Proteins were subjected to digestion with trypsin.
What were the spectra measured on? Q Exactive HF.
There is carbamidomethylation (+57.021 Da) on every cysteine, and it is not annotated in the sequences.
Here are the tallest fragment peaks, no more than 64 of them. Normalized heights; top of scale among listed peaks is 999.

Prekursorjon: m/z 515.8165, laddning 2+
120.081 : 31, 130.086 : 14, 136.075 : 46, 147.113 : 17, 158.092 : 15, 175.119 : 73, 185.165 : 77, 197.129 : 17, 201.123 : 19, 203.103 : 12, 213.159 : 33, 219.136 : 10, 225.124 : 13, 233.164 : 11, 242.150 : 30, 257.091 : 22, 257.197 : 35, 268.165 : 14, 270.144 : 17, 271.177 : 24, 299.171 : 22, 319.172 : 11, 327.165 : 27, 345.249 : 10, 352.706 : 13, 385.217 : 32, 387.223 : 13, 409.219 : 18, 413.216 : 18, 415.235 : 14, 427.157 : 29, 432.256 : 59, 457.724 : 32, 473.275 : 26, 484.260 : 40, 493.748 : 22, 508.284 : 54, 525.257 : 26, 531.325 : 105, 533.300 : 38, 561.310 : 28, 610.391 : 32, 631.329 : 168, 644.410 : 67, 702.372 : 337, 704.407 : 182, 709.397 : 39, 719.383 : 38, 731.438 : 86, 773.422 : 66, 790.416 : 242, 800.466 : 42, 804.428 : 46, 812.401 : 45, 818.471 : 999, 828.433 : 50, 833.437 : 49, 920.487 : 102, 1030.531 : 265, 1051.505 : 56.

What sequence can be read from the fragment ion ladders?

Neutral mass 1029.618 Da (precursor m/z 515.8165, 2+).

y-ion ladder, read starting at the C-terminus, from H2O plus a proton (19.018):
y1 175.119: +156.101 = R
y3 319.172: +144.053 = a gap that could be G + S
y4 432.256: +113.084 = L/I
y5 531.325: +99.069 = V
y6 644.410: +113.085 = L/I
y7 731.438: +87.028 = S
y8 818.471: +87.033 = S
Going from the last y ion to the whole peptide (MH+): 212.15 = a gap that could be L/I + V

The b series is read from the N-terminus and starts from a proton (1.007):
b2 213.159: +212.152 = a gap that could be L/I + V
b4 387.223: +174.064 = a mass that would fit S + S

Putting the steps together: {212.152}SSLVL{144.053}R. This is not a full sequence. Read L as L or I.

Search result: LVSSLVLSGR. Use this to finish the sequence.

The gap of 212.152 is LV, calculated 212.152.
The gap of 144.053 is SG, calculated 144.053.
Peptide mass: 1029.618 Da (calculated).

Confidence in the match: confident
Peak labels: 175.12 is y1, 319.17 is y3, 432.26 is y4, 531.33 is y5, 644.41 is y6, 731.44 is y7, 818.47 is y8, 213.16 is b2, 387.22 is b4, 158.09 is y1-NH3, 800.47 is y8-H2O, 185.17 is a2